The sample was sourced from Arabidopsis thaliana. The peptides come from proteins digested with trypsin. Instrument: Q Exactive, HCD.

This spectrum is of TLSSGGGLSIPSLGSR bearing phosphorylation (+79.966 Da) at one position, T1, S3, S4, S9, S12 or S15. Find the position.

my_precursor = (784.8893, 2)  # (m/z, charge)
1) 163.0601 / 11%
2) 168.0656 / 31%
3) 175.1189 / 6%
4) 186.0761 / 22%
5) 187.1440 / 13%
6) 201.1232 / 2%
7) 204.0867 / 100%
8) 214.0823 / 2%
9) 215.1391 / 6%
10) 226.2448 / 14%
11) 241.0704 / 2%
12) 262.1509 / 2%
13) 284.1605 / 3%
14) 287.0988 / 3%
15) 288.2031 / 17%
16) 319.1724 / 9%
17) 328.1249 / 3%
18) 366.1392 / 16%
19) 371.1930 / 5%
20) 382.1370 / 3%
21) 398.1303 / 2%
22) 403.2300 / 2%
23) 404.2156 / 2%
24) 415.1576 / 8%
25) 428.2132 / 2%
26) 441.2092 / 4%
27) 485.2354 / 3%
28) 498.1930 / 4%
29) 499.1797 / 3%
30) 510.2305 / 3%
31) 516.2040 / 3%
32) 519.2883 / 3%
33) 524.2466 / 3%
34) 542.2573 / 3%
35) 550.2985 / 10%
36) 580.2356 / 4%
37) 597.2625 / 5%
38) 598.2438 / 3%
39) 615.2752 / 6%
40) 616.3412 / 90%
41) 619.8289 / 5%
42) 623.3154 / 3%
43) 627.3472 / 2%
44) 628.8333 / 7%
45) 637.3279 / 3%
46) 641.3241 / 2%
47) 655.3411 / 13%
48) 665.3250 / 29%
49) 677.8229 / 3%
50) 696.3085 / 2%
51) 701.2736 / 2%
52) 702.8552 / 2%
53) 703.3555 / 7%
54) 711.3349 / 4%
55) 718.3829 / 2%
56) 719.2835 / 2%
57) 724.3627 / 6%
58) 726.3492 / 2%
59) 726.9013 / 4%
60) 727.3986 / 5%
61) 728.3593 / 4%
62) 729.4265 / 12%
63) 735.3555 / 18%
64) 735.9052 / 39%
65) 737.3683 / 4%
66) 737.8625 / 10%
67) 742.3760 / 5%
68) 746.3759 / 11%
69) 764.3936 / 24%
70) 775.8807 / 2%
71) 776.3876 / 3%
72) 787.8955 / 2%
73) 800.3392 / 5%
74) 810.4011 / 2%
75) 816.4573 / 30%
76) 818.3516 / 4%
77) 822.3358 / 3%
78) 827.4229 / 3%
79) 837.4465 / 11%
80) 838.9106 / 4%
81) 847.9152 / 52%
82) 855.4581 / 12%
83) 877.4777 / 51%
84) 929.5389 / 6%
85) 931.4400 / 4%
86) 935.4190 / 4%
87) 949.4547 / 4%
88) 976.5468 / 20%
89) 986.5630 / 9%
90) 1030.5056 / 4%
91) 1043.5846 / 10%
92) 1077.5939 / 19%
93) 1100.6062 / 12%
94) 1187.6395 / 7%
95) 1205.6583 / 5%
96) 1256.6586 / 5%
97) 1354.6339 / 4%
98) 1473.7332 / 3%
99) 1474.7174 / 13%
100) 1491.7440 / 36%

The modification is on S3: TLS(ph)SGGGLSIPSLGSR. Fits S3, not S4: b3 at 382.1370 and y13 at 1187.6395. The modification must be on S3, not on T1, to fit b2 at 215.1391, y14^2 at 677.8229 and y14 at 1354.6339. A modification at S3 accounts for y8 at 816.4573, y11 at 1043.5846 and y12 at 1100.6062, whereas one at S9 does not.

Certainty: 99%
Fragment annotation: y6 616.3412, parent-H3PO4^2 735.9052, y8 816.4573, a2 187.1440, b8-H3PO4 655.3411, y12 1100.6062, b10-H3PO4 855.4581, y7 729.4265, y11 1043.5846, y3 319.1724, y10 986.5630, y14-H3PO4^2 628.8333, y13 1187.6395, b2 215.1391, y1 175.1189, y9 929.5389, b9-H3PO4 742.3760, y14-H3PO4 1256.6586, b4-H3PO4 371.1930, y14 1354.6339, b10-H2O 935.4190, b7-H3PO4 542.2573, y5 519.2883, b9-H2O 822.3358, b3-H3PO4 284.1605, y14^2 677.8229, b6-H3PO4 485.2354, parent-H2O^2 iso1 776.3876, b3 382.1370, parent-H2O^2 775.8807, b5-H3PO4 428.2132, y2 262.1509